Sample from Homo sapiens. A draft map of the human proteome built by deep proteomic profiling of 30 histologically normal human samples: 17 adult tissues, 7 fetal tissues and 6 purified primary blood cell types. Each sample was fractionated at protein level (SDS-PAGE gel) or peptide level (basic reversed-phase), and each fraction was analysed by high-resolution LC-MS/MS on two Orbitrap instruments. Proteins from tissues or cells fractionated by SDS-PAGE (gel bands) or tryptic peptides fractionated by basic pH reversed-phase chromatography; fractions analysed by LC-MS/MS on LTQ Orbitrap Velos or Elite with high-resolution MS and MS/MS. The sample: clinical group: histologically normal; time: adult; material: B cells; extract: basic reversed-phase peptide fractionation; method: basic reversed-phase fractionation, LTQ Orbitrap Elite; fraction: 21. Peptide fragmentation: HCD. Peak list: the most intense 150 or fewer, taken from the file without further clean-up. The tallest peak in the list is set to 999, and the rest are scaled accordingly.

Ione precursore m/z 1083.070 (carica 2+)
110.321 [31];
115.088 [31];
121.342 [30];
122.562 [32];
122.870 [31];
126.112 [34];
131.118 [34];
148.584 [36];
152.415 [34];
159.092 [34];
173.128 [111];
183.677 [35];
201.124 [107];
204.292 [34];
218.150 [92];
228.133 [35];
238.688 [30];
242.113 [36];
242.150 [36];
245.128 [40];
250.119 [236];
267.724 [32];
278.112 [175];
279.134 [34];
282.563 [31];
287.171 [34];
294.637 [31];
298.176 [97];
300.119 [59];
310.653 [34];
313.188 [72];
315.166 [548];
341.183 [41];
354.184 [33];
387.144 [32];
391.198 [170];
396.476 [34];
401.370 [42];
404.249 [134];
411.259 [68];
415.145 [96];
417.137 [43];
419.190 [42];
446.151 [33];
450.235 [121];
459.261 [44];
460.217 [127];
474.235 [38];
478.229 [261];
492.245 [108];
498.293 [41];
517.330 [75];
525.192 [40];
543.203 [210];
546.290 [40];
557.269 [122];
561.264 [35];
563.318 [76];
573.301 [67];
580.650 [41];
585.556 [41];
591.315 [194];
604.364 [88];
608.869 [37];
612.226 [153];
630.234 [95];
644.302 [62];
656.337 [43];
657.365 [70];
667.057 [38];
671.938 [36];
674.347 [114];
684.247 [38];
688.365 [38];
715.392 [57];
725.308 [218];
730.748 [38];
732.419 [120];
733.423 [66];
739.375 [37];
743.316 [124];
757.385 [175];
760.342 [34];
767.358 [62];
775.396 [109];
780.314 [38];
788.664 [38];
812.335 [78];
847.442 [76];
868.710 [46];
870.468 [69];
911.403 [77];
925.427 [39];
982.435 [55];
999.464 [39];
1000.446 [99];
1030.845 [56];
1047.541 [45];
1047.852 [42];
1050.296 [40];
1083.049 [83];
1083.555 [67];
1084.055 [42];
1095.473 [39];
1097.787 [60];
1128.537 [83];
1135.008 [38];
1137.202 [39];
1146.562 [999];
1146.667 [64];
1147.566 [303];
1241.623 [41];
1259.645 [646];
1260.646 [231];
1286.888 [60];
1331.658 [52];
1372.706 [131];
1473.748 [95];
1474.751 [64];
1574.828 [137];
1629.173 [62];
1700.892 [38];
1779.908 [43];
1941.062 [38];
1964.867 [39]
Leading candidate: SINYLTTIIPSDDQSISVAK (0.99)
Modified residues: none; Share of listed intensity explained: 60%; Bonds covered: 13 of 19
Peak labels:
mz,ion
173.128,a2
201.124,b2
218.150,y2
228.133,int. IN
250.119,int. NY-CO
278.112,int. NY
287.171,a3
298.176,int. IPS
300.119,int. PSD
315.166,b3
391.198,int. INY
404.249,y4
411.259,int. IIPS
415.145,int. PSDD
446.151,int. SDDQ
450.235,a4
460.217,b4-H2O
478.229,b4
492.245,int. NYLT
517.330,y5
543.203,int. PSDDQ
563.318,a5
573.301,b5-H2O
591.315,b5
604.364,y6
630.234,int. PSDDQS
674.347,b6-H2O
715.392,y7-NH3
732.419,y7
733.423,y7 isotope
775.396,b7-H2O
847.442,y8
1128.537,y11-H2O
1146.562,y11
1147.566,y11 isotope
1241.623,y12-H2O
1259.645,y12
1260.646,y12 isotope
1372.706,y13
1574.828,y15